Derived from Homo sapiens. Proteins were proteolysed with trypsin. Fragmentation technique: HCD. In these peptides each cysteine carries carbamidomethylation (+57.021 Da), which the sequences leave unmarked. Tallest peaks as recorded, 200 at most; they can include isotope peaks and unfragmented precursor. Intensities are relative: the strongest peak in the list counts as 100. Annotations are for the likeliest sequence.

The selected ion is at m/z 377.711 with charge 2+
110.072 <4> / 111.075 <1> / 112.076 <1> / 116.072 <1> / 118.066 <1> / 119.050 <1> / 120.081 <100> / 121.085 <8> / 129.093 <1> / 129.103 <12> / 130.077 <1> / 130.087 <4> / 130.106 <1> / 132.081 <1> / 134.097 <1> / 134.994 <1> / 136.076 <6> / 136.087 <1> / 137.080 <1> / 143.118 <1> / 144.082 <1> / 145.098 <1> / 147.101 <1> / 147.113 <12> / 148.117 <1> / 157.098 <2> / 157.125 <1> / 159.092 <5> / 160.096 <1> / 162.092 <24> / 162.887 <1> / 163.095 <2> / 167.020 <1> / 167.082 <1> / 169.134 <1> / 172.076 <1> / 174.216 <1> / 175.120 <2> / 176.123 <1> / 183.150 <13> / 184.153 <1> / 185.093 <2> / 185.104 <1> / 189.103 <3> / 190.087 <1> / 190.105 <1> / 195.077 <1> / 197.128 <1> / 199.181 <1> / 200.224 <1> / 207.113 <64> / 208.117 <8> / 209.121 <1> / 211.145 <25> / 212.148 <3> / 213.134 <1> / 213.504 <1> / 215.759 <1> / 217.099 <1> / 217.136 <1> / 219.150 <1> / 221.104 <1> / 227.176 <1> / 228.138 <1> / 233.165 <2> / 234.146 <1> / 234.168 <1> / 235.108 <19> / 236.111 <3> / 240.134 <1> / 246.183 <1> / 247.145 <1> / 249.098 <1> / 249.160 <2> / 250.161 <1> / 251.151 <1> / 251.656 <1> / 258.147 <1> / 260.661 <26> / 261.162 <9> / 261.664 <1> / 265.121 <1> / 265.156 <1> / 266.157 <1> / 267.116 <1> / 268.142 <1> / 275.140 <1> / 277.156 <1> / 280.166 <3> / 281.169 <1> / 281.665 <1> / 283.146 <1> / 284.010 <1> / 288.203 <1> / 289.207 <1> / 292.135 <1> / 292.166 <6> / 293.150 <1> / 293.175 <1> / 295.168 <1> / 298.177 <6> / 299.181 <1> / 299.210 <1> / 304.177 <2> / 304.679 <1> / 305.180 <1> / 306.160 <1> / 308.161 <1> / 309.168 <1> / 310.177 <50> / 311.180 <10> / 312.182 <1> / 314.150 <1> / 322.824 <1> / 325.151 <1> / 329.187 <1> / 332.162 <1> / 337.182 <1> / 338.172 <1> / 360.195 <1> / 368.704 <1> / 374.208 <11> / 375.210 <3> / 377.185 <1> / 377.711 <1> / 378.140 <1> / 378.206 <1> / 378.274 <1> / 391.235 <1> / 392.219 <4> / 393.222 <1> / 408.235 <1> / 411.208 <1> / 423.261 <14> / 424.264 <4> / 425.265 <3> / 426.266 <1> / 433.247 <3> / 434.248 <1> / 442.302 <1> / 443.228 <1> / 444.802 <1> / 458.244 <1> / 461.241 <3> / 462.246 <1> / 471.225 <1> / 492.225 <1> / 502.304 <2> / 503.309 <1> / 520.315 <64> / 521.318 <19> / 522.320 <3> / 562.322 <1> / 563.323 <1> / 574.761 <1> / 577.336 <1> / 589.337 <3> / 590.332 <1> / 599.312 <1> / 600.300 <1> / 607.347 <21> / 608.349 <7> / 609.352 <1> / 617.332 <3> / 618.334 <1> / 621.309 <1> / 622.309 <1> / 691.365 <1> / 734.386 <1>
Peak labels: 147.113 -> y1, 310.177 -> y2, 423.261 -> y3, 520.315 -> y4, 260.661 -> y4++, 607.347 -> y5, 304.177 -> y5++, 235.108 -> b2, 332.162 -> b3, 129.103 -> y1-H2O, 130.087 -> y1-NH3, 292.166 -> y2-H2O, 293.150 -> y2-NH3, 502.304 -> y4-H2O, 589.337 -> y5-H2O, 217.099 -> b2-H2O, 314.150 -> b3-H2O, 207.113 -> a2, 368.704 -> p-H2O++, 377.711 -> p++, 157.098 -> int SP-CO, 167.082 -> int SP-H2O, 183.150 -> int PL-CO, 185.093 -> int SP, 211.145 -> int PL, 249.160 -> int LY-CO, 277.156 -> int LY, 280.166 -> int SPL-H2O, 298.177 -> int SPL, 374.208 -> int PLY, 461.241 -> int SPLY, 120.081 -> imm. F, 136.076 -> imm. Y, 121.085 -> imm. F iso1, 130.106 -> y1-H2O iso1, 137.080 -> imm. Y iso1, 148.117 -> y1 iso1, 184.153 -> int PL-CO iso1, 208.117 -> a2 iso1, 209.121 -> a2 iso2, 212.148 -> int PL iso1, 236.111 -> b2 iso1, 250.161 -> int LY-CO iso1, 261.162 -> y4++ iso1, 261.664 -> y4++ iso2, 281.169 -> int SPL-H2O iso1, 299.181 -> int SPL iso1, 304.679 -> y5++ iso1, 311.180 -> y2 iso1, 312.182 -> y2 iso2, 375.210 -> int PLY iso1, 424.264 -> y3 iso1, 462.246 -> int SPLY iso1, 503.309 -> y4-H2O iso1, 521.318 -> y4 iso1, 522.320 -> y4 iso2, 608.349 -> y5 iso1, 609.352 -> y5 iso2
Best match: FSPLYK - high
Modified residues: none
Monoisotopic mass: 753.4061 Da
Explained intensity: 85%
Species: Homo sapiens